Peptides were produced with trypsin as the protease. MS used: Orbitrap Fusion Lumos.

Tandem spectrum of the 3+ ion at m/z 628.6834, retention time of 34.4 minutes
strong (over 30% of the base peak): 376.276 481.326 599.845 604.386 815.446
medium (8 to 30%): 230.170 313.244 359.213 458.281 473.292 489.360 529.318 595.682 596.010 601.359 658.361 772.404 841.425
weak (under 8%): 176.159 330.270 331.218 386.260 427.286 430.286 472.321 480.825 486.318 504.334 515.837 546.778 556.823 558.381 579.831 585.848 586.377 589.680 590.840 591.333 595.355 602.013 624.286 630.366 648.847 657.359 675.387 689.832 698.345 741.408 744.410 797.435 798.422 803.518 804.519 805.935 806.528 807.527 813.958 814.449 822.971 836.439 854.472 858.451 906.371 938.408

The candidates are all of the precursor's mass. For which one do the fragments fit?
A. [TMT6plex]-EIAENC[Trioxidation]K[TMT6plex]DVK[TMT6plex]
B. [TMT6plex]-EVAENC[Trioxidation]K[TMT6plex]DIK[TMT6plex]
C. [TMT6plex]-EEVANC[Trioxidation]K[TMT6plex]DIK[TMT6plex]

[TMT6plex]-EVAENC[Trioxidation]K[TMT6plex]DIK[TMT6plex], listed as B. b and y ions matched: 2 for A, 11 for B and 9 for C.

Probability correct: 90%
Fragment matches: 230.170 (whole tag), 331.218 (a1), 359.213 (b1), 376.276 (y1), 430.286 (a2), 458.281 (b2), 472.321 (y4-H2O++), 473.292 (internal K[TMT6plex]D), 481.326 (y4++), 489.360 (y2), 529.318 (b3), 556.823 (y5++), 586.377 (y3-H2O), 604.386 (y3), 624.286 (internal C[Trioxidation]K[TMT6plex]D), 630.366 (a4), 658.361 (b4), 689.832 (b8-NH3++), 698.345 (b8++), 744.410 (a5), 772.404 (b5), 906.371 (b6-NH3)